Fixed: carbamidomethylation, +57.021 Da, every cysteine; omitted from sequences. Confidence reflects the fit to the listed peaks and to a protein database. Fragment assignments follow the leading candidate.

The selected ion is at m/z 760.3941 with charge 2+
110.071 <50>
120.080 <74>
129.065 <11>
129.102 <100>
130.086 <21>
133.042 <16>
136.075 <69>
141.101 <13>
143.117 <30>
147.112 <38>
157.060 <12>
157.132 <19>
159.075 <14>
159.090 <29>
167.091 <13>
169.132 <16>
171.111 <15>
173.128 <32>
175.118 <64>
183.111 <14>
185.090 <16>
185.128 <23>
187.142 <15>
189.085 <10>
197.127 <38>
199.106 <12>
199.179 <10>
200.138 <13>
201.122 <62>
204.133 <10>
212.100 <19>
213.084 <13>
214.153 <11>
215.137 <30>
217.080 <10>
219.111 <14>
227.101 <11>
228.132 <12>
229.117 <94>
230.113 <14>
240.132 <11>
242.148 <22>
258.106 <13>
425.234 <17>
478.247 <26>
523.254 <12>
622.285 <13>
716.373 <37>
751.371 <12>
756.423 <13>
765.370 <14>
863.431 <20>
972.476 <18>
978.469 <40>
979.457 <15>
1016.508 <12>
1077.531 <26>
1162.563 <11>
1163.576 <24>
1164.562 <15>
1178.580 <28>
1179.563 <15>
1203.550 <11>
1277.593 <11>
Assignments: y1-H2O (129.10) | b2 (229.12) | a2 (201.12) | y9 (978.47) | y1 (147.11) | y11 (1178.58) | y10 (1077.53) | y4 (478.25) | y1-NH3 (130.09) | y8 (863.43) | b4-H2O (425.23)
Candidate peptides:
- VEITVDGNTITTEK: confident
Modifications: none
Elemental formula: C64H110N16O26
Monoisotopic mass: 1518.7777 Da
Bonds covered: 7 of 13
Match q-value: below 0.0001

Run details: This sample is of Phaeodactylum tricornutum origin. The sample: material: cells. Peptides were generated by digestion with trypsin. Note that the instrument was Q Exactive Plus.